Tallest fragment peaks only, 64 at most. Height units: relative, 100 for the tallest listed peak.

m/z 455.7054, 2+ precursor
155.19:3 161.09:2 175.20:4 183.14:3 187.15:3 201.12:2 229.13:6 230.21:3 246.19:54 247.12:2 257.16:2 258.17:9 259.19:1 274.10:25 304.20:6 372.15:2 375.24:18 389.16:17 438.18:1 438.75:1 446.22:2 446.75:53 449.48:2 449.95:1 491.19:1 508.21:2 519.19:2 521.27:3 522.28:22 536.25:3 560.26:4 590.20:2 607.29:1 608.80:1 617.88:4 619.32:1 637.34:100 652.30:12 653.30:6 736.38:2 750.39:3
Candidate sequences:
#1 C[+57.0215]LDFAER | 99%
Mods: carbamidomethylation on C1 | Chemical formula: C38H59N11O13S | Cleavages seen: 6 of 6 | Protein match: 60S ribosomal protein L8 (AB1Y20_016819, A0AB34I923) | Protein's organism: Prymnesium parvum | Measured neutral mass: 909.396 Da | Residues whose order the peaks leave open: none
Interpreted peaks:
155.19 3 n/a
161.09 2 n/a
175.20 4 y1
183.14 3 n/a
187.15 3 n/a
201.12 2 n/a
229.13 6 n/a
230.21 3 n/a
246.19 54 a2
247.12 2 n/a
257.16 2 b2-NH3
258.17 9 n/a
259.19 1 n/a
274.10 25 b2
304.20 6 y2
372.15 2 n/a
375.24 18 y3
389.16 17 b3
438.18 1 n/a
438.75 1 n/a
446.22 2 n/a
446.75 53 parent-H2O++
449.48 2 n/a
449.95 1 n/a
491.19 1 n/a
508.21 2 n/a
519.19 2 b4-NH3
521.27 3 n/a
522.28 22 y4
536.25 3 b4
560.26 4 n/a
590.20 2 n/a
607.29 1 b5
608.80 1 n/a
617.88 4 n/a
619.32 1 n/a
637.34 100 y5
652.30 12 n/a
653.30 6 n/a
736.38 2 b6
750.39 3 y6

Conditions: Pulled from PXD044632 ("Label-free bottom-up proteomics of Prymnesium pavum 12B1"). The origin of the sample is Prymnesium parvum. Conditions of this sample: strain: 12B1; material: lyophilized cell pellet; extract: tryptic peptides (urea/SDS lysate). The peptides result from digestion with trypsin. Instrument used: Orbitrap Fusion. Fragmentation used: CID. The fragment scans are low resolution (about ±0.5 m/z).